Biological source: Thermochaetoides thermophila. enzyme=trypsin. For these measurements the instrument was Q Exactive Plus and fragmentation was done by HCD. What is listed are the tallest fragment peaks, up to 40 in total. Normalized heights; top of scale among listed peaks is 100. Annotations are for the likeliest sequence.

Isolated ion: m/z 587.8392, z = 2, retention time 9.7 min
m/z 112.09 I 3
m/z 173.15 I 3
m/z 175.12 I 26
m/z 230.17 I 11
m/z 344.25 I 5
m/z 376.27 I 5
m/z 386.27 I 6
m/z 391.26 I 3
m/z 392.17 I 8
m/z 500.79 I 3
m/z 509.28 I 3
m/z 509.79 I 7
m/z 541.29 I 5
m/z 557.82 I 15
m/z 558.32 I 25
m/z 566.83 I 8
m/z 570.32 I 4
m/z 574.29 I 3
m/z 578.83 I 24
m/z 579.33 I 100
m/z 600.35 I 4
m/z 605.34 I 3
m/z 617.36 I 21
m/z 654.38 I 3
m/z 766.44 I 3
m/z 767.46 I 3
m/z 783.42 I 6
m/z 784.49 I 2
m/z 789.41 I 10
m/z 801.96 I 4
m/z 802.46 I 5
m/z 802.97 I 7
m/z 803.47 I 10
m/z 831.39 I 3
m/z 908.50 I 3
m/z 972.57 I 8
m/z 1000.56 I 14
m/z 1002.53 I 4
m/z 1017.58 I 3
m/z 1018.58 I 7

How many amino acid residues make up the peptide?
Its length is 8 residues.

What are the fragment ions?
112.09 -> immonium R-NH3 | 175.12 -> y1 | 230.17 -> whole tag | 386.27 -> b1 | 500.79 -> b7++ | 541.29 -> b3-NH3 | 558.32 -> b3 | 578.83 -> parent-H2O++ | 579.33 -> parent-NH3++ | 617.36 -> y5 | 654.38 -> b4-NH3 | 767.46 -> b5-NH3 | 784.49 -> b5 | 789.41 -> y7 | 972.57 -> a7 | 1000.56 -> b7

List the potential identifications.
{"[TMT6plex]-RGDLISER": "95%"}